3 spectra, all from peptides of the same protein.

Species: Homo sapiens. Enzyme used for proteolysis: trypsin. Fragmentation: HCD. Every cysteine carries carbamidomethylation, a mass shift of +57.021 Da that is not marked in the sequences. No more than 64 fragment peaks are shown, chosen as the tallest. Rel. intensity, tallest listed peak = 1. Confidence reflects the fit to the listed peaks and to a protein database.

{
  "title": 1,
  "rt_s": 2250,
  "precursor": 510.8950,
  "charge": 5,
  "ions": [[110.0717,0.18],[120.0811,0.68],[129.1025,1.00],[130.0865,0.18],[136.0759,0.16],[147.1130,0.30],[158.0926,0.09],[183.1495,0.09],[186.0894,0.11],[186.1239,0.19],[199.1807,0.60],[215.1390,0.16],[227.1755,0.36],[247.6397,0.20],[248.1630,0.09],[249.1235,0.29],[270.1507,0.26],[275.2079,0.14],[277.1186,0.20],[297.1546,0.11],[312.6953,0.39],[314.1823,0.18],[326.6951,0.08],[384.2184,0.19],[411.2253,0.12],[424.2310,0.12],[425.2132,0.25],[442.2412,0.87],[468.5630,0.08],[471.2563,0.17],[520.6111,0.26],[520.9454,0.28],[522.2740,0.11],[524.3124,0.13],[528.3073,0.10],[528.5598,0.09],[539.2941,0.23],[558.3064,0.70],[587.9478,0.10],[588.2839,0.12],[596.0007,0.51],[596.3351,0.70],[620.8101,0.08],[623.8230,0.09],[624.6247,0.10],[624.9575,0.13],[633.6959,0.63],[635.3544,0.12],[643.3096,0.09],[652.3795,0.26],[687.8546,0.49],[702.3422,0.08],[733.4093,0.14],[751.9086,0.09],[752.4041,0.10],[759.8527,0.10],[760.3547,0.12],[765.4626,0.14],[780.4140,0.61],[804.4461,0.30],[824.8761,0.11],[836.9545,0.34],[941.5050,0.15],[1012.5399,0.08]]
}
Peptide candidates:
#1 NAKQPLLIIGKGAAYAHAEESIKK (high, 99%)
Fragment ions:
- 129.1025: y1-H2O
- 442.2412: b4
- 596.3351: y17+++ M+1
- 558.3064: y16+++
- 633.6959: y18+++
- 780.4140: y15++
- 199.1807: int LL-CO
- 596.0007: y17+++
- 687.8546: y13++
- 227.1755: int LL
- 836.9545: y16++
- 147.1130: y1
- 804.4461: y7
- 520.9454: y15+++ M+1
- 270.1507: b5++
- 520.6111: y15+++
- 652.3795: b6
- 425.2132: b4-NH3
- 539.2941: b5
- 186.1239: int GK
- 110.0717: imm H
- 130.0865: y1-NH3
- 314.1823: b3
- 471.2563: y8++
- 136.0759: imm Y
- 941.5050: y8
- 275.2079: y2
- 733.4093: y6
- 765.4626: b7
- 635.3544: b6-NH3
- 424.2310: b4-H2O
- 186.0894: b2
- 297.1546: b3-NH3
- 752.4041: y14++ M+1
- 623.8230: y11++
- 158.0926: a2
- 751.9086: y14++
- 326.6951: b6++
- 1012.5399: y9

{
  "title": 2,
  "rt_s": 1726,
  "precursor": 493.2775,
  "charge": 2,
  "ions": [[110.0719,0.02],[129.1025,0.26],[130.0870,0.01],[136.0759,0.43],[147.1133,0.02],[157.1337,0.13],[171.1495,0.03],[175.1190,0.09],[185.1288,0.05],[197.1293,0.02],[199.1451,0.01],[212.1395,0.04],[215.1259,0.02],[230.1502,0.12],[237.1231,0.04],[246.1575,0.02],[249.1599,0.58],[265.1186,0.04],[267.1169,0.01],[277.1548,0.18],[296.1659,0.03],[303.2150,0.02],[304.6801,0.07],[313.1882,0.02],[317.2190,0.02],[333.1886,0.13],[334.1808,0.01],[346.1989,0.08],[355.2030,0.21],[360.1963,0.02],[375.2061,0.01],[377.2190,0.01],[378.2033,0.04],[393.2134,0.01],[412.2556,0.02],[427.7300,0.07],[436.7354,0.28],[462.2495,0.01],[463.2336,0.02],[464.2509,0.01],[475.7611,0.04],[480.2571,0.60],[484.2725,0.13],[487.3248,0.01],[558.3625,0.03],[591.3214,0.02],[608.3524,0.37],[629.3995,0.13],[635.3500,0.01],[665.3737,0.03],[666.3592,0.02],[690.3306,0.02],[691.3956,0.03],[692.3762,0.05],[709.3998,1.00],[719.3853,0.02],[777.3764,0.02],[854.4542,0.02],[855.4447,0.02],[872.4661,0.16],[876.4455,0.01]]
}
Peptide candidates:
#1 LYTKFSAR (high, 99%)
Fragment ions:
- 709.3998: y6
- 480.2571: y4
- 249.1599: a2
- 136.0759: imm Y
- 608.3524: y5
- 436.7354: y7++
- 355.2030: y6++
- 277.1548: b2
- 872.4661: y7
- 333.1886: y3
- 484.2725: parent-H2O++
- 230.1502: int TK
- 175.1190: y1
- 346.1989: y6-H2O++
- 304.6801: y5++
- 427.7300: y7-H2O++
- 692.3762: y6-NH3
- 212.1395: int TK-H2O
- 265.1186: int YT
- 378.2033: b3
- 237.1231: int YT-CO
- 691.3956: y6-H2O
- 296.1659: y5-NH3++
- 854.4542: y7-H2O
- 463.2336: y4-NH3
- 360.1963: b3-H2O
- 855.4447: y7-NH3
- 591.3214: y5-NH3
- 246.1575: y2
- 635.3500: b5-H2O
- 462.2495: y4-H2O
- 377.2190: int TKF
- 375.2061: int YTK-H2O
- 393.2134: int YTK
- 464.2509: int TKFS

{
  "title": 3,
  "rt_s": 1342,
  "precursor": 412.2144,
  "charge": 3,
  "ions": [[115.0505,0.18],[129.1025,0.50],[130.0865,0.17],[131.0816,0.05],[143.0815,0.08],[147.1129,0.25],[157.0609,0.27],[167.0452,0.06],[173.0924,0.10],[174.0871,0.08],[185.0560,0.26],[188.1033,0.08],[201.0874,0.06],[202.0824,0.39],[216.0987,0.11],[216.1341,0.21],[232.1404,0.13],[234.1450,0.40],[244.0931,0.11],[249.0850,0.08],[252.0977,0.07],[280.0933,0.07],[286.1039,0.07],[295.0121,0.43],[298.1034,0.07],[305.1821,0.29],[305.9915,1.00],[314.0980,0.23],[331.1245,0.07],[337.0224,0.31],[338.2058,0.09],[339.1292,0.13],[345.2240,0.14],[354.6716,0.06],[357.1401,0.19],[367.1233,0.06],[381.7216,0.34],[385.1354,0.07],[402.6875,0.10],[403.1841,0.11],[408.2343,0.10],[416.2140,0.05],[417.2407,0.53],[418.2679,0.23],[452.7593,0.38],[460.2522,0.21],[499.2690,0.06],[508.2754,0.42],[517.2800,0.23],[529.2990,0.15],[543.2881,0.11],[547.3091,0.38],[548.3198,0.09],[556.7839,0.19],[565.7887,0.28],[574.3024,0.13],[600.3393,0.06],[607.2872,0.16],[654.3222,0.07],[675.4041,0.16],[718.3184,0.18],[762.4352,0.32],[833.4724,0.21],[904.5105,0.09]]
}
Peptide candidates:
#1 SNEAASKELASK (high, 99%)
Fragment ions:
- 417.2407: y8++
- 129.1025: y1-H2O
- 508.2754: y10-H2O++
- 234.1450: y2
- 202.0824: b2
- 452.7593: y9++
- 547.3091: y5
- 381.7216: y7++
- 762.4352: y7
- 305.1821: y3
- 565.7887: y11-NH3++
- 185.0560: b2-NH3
- 147.1129: y1
- 314.0980: b3-NH3
- 517.2800: y10++
- 418.2679: y4
- 833.4724: y8
- 216.1341: y2-H2O
- 130.0865: y1-NH3
- 675.4041: y6
- 529.2990: y5-H2O
- 574.3024: y11++
- 216.0987: int NE-CO
- 244.0931: int NE
- 408.2343: y8-H2O++
- 173.0924: int EA-CO
- 338.2058: y6++
- 904.5105: y9
- 174.0871: a2
- 143.0815: int AA
- 385.1354: b4-NH3
- 331.1245: b3
- 201.0874: int EA
- 416.2140: int ASKE

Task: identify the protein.
2-hydroxyacyl-CoA lyase 1 (HACL1, Q9UJ83).

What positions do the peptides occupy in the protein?
LYTKFSAR (133-140), NAKQPLLIIGKGAAYAHAEESIKK (212-235), SNEAASKELASK (359-370).

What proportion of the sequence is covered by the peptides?
They account for 44 of the protein's 578 residues (8%).